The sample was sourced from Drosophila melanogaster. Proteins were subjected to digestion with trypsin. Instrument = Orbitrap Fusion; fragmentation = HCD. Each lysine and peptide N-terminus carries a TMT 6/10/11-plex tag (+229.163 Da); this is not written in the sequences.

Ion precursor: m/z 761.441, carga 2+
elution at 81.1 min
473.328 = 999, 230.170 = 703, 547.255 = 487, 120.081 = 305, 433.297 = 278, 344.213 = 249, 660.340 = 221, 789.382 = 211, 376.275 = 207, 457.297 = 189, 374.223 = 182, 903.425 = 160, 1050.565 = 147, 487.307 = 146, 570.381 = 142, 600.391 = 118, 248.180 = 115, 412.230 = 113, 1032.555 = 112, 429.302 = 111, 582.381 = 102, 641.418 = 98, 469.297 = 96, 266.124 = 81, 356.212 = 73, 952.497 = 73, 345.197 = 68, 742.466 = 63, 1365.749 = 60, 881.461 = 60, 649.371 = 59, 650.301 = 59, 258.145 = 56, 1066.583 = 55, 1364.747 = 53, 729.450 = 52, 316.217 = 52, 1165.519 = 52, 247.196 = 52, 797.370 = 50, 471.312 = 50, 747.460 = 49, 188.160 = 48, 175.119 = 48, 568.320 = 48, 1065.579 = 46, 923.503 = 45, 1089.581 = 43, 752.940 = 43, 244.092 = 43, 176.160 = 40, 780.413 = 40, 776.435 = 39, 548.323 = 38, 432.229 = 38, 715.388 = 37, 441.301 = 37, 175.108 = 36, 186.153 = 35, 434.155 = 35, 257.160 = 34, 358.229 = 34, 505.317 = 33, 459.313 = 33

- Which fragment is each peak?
  230.170 → whole tag
316.217 → a1
344.213 → b1
376.275 → y1
429.302 → a2
432.229 → y6-H2O 2+
433.297 → y2
457.297 → b2
548.323 → y3
570.381 → b3
641.418 → b4
649.371 → y4
742.466 → b5
780.413 → y5
881.461 → y6
952.497 → y7
1065.579 → y8
1066.583 → y8 isotope
1089.581 → b8

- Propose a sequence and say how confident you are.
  {"NILATMTDGK": "99%"}

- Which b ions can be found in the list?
  b1, b2, b3, b4, b5 and b8.